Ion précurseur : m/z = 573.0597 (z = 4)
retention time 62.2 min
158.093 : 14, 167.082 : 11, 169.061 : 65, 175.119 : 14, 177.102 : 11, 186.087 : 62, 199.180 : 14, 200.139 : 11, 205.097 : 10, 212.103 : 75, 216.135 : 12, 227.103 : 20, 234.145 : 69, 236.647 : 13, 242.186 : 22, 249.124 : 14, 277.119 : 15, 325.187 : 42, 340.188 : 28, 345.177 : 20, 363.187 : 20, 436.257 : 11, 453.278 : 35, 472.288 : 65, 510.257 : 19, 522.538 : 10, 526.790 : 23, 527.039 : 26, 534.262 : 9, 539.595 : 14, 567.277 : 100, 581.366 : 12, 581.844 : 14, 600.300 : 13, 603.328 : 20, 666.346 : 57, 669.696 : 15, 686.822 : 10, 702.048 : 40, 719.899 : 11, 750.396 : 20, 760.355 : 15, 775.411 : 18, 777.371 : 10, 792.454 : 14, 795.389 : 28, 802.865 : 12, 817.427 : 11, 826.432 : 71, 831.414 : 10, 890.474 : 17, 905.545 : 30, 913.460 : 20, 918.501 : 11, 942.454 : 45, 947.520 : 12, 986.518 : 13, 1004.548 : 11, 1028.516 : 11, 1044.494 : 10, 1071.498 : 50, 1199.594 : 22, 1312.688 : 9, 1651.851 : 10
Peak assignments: 234.145 y2+, 363.187 y3+, 567.277 y5+, 666.346 y6+, 795.389 y7+, 942.454 y8+, 1071.498 y9+, 1199.594 y10+, 600.300 y10++, 1312.688 y11+, 1651.851 y14+, 826.432 y14++, 669.696 y17+++, 702.048 y18+++, 526.790 y18++++, 186.087 b2+, 216.135 y2-H2O+, 345.177 y3-H2O+, 777.371 y7-H2O+, 817.427 y14-H2O++, 169.061 b2-NH3+, 158.093 a2+, 177.102 GF-CO internal, 205.097 GF internal, 212.103 NP internal, 227.103 PE internal, 242.186 LK internal, 249.124 EF-CO internal, 277.119 EF internal, 325.187 PNL internal, 340.188 PEL internal, 581.366 PELLK internal, 527.039 y18++++ M+1
Sequence: ANPNLKPELLKEFEVGFESK
ID confidence: very high
Mods: none; Chemical formula: C105H165N25O32; Monoisotopic mass: 2288.2052 Da; Mass error: +1.9 ppm; Bond coverage: 12 of 19; Measured neutral mass: 2288.210 Da; Stretches of unproven order: A1-N2, N4-K6, P7-L9, G16-F17, S19-K20

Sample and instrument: Sample source (organism): Maribacter sp. MAR_2009_72. Sample details: strain: MAR_2009_72 (DSM 29384); material: cells; medium: HaHa_100V with 0.3 g/L casamino acids; treatment: galactose; dose: 2 g/L; time: harvest at OD600 0.25. Digestion: trypsin. These are HCD spectra acquired on Q Exactive HF.